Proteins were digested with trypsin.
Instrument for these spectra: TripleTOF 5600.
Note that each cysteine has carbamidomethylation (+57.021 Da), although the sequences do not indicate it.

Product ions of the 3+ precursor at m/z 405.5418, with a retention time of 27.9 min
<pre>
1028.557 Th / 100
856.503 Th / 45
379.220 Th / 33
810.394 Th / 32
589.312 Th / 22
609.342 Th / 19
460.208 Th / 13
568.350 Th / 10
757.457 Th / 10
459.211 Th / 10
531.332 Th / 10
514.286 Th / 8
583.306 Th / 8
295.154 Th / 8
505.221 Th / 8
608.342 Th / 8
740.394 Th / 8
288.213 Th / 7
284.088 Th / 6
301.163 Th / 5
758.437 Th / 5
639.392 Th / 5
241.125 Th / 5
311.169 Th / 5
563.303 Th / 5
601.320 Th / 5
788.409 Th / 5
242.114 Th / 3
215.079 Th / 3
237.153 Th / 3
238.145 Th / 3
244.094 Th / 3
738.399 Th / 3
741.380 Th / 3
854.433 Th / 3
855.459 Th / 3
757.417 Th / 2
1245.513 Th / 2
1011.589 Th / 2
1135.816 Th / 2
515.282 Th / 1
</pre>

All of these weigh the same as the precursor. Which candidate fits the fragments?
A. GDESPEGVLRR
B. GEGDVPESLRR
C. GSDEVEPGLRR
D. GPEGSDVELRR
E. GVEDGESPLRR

It is B, GEGDVPESLRR. Tally of matched b and y ions: 0 for A, 5 for B, 0 for C, 0 for D and 2 for E.

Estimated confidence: 98%
Interpreted peaks: 531.332 = y4, 379.220 = y6++, 856.503 = y7, 1028.557 = y9, 244.094 = b3, 740.394 = y6-NH3